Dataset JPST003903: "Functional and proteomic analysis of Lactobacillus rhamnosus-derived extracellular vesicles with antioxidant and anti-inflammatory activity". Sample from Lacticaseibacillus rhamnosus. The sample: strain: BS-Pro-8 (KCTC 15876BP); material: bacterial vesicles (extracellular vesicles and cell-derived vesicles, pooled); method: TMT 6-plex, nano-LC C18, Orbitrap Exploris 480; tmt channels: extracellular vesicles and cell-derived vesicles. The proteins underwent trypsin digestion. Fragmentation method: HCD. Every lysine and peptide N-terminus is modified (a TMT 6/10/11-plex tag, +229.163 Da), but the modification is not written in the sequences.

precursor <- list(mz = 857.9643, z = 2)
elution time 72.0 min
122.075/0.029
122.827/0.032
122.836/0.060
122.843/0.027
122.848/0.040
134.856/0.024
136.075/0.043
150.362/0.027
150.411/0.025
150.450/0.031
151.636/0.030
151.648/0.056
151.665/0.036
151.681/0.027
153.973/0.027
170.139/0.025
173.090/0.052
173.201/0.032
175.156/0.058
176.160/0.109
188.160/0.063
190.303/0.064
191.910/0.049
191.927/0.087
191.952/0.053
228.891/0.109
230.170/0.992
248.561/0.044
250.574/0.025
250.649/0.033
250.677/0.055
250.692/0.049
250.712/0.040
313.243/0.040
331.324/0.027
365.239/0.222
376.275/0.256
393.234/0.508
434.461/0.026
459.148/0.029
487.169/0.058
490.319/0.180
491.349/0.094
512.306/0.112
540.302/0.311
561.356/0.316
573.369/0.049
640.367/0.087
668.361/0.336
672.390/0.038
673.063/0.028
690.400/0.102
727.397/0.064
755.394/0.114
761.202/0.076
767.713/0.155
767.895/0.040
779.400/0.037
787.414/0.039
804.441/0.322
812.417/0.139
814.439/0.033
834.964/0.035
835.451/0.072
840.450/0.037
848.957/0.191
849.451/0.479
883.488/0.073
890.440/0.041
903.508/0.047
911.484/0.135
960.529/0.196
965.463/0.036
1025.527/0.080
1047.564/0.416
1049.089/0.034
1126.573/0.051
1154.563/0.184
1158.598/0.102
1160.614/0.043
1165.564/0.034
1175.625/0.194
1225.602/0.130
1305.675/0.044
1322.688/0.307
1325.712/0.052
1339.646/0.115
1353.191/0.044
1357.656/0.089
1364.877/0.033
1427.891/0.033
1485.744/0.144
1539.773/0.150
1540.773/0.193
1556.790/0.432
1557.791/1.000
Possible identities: {"YFQSGVNEANK": "confident, 99%"}
Modifications: only the fixed ones
Theoretical neutral mass: 1713.9092 Da
Error: +2.8 ppm
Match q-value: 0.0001
Source protein: Inosine-5'-monophosphate dehydrogenase (guaB, A0AAC9M2A7)
Neutral mass: 1713.914 Da
Peak annotations: 376.275 = y1 +K; 490.319 = y2 +N; 561.356 = y3 +A; 690.400 = y4 +E; 804.441 = y5 +N; 903.508 = y6 +V; 960.529 = y7 +G; 1047.564 = y8 +S; 1175.625 = y9 +Q; 1322.688 = y10 +F; 393.234 = b1 +Y; 540.302 = b2 +F; 668.361 = b3 +Q; 755.394 = b4 +S; 812.417 = b5 +G; 911.484 = b6 +V; 1025.527 = b7 +N; 1154.563 = b8 +E; 1225.602 = b9 +A; 1339.646 = b10 +N; 672.390 = y4-H2O; 787.414 = y5-NH3; 1158.598 = y9-NH3; 1305.675 = y10-NH3; 365.239 = a1; 512.306 = a2; 640.367 = a3; 727.397 = a4; 883.488 = a6; 1126.573 = a8; 848.957 = prec-H2O(2+); 849.451 = prec-NH3(2+); 136.075 = Imm-Y; 230.170 = intact tag